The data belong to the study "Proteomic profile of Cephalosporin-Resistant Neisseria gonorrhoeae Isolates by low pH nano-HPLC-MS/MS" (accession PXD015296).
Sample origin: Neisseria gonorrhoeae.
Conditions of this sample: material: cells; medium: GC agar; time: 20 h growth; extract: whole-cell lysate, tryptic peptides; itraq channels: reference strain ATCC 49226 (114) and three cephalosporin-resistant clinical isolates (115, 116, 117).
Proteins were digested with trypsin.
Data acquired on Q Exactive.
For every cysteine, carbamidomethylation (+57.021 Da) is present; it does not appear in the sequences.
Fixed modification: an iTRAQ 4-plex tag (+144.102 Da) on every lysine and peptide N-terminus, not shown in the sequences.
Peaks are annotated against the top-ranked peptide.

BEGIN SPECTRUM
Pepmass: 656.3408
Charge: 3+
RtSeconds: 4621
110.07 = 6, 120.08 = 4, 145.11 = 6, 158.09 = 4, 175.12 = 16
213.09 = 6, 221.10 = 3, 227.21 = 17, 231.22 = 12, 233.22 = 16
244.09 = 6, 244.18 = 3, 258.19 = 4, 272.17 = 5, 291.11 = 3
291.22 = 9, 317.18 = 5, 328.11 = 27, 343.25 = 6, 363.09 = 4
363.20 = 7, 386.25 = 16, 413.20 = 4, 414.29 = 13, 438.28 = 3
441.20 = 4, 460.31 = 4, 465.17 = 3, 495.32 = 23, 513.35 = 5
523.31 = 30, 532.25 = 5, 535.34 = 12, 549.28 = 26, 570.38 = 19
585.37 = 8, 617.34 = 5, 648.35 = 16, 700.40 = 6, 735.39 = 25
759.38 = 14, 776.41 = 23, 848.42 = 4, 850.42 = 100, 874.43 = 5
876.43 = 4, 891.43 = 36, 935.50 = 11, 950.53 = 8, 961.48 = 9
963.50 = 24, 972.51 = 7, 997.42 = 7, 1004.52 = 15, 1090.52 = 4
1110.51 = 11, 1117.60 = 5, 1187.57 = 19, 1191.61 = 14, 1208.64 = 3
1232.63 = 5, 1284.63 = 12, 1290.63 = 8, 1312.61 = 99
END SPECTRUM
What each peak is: {"y1 +R": 175.12, "y3 +TS": 363.20, "y4 +W": 549.28, "y5 +V": 648.35, "y6 +Q": 776.41, "y7 +D": 891.43, "y8 +L": 1004.52, "y9 +L": 1117.60, "y10 +D": 1232.63, "b1 +I": 258.19, "b2 +Q": 386.25, "b3 +H": 523.31, "b5 +PD": 735.39, "b6 +D": 850.42, "b7 +L": 963.50, "b9 +LD": 1191.61, "y1-NH3": 158.09, "y4-NH3": 532.25, "y6-NH3": 759.38, "a3": 495.32, "a7": 935.50, "int(PD)": 213.09, "int(DQ)": 244.09, "int(PDD)": 328.11, "int(PDDL)": 441.20, "int(HPDD)": 465.17, "immonium H": 110.07, "tag ion": 145.11}
Possible peptides:
- IQHPDDLLDQVWTSR	99%
Modifications: only the fixed ones; Formula: C84[13C]3H135N24[15N]O27; Error: -1.2 ppm; Explained intensity: 57%; Cleavages seen: 12 of 14; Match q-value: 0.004; Precursor neutral mass: 1966.001 Da